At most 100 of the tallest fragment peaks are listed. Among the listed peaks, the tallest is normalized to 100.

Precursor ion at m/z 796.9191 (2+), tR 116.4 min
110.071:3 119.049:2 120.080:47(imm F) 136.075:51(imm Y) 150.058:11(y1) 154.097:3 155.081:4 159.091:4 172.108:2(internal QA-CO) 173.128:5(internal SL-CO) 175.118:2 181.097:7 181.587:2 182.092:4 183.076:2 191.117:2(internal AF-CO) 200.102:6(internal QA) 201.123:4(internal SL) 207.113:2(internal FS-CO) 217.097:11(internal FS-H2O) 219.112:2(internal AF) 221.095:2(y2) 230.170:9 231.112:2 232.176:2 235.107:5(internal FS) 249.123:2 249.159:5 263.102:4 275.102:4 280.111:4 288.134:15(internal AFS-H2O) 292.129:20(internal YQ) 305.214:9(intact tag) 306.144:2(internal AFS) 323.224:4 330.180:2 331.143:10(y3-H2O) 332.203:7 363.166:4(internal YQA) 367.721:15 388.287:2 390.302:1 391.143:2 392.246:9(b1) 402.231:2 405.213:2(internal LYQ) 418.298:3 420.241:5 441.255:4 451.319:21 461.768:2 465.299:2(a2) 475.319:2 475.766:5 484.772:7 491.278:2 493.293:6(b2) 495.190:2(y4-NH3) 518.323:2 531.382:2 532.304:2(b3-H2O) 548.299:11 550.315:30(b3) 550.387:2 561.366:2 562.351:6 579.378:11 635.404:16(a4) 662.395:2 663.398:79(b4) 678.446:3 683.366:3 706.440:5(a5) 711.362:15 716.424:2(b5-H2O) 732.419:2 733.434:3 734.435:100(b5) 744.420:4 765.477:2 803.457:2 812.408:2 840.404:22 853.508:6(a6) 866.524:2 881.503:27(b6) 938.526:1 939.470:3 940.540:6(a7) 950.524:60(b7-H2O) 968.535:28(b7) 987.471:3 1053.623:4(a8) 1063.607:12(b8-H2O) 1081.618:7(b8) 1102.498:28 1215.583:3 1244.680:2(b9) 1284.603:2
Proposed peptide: [TMTpro]-STGLAFSLYQAM (0.99)
Modifications: a TMTpro tag on the N-terminus
Theoretical neutral mass: 1591.8241 Da
Share of listed intensity explained: 68%
Bond coverage: 11 of 11
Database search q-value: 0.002
From protein: Serpin H1 (Serpinh1, P19324)
Protein positions: 46-57
Protein's organism: Mus musculus
Peptide ends: one end was not made by the enzyme
Order not fixed by the main ion series: none

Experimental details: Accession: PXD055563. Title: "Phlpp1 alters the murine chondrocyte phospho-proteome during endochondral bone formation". Origin (species): Mus musculus. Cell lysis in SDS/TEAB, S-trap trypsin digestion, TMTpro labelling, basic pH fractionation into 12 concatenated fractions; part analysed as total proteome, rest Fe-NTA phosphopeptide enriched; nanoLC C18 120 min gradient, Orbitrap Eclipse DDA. Conditions of this sample: material: chondrocytes; extract: total protein (unenriched); fraction: 02. enzyme=trypsin.